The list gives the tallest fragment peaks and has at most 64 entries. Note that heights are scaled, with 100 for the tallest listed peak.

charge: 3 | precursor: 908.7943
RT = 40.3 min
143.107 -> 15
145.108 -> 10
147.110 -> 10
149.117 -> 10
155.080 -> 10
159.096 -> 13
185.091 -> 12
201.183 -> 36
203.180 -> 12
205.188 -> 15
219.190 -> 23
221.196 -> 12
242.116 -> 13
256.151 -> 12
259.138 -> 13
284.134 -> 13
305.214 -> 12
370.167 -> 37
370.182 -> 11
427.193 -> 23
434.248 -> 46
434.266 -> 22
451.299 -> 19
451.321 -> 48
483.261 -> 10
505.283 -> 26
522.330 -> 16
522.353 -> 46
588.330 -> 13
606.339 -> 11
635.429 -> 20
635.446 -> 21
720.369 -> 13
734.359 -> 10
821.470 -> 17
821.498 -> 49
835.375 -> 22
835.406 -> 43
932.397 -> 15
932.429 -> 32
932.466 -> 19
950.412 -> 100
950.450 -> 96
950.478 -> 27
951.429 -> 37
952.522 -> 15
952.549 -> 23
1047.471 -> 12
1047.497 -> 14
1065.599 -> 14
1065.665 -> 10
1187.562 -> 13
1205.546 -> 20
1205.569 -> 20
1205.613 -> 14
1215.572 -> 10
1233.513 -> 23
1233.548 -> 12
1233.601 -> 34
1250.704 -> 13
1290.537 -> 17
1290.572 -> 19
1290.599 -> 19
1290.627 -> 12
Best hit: (itraq8)-EATNDDPWGPSGQLMGEIAK(itraq8) (secure, 99%)
PTMs: an iTRAQ 8-plex tag on the N-terminus and an iTRAQ 8-plex tag on K20
Formula: C104[13C]14H186N30[15N]2O39S
Matched intensity: 40%
Cleavages seen: 15 of 19
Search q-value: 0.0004
Taxon: Felis catus
Residues the ladder does not order: P10-S11, G12-L14, G16-E17
Fragment matches: 305.214: intact tag, 434.248: b1, 451.321: y1, 505.283: b2, 522.353: y2, 588.330: b3-18, 606.339: b3, 635.446: y3, 720.369: b4, 821.498: y5, 835.406: b5, 932.429: b6-18, 950.450: b6, 952.549: y6, 1047.497: b7, 1205.569: a8, 1215.572: b8-18, 1233.548: b8, 1250.704: y9, 1290.599: b9

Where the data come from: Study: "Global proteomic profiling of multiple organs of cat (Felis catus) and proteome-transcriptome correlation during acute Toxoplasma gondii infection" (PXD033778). The sample comes from Felis catus. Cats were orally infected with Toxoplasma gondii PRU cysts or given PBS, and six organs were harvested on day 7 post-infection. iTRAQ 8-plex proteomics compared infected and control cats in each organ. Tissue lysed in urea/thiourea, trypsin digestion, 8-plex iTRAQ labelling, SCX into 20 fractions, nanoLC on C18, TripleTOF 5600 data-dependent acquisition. Sample conditions: time: 7 days post-infection. The sample was digested using trypsin. Acquisition was done on TripleTOF 5600.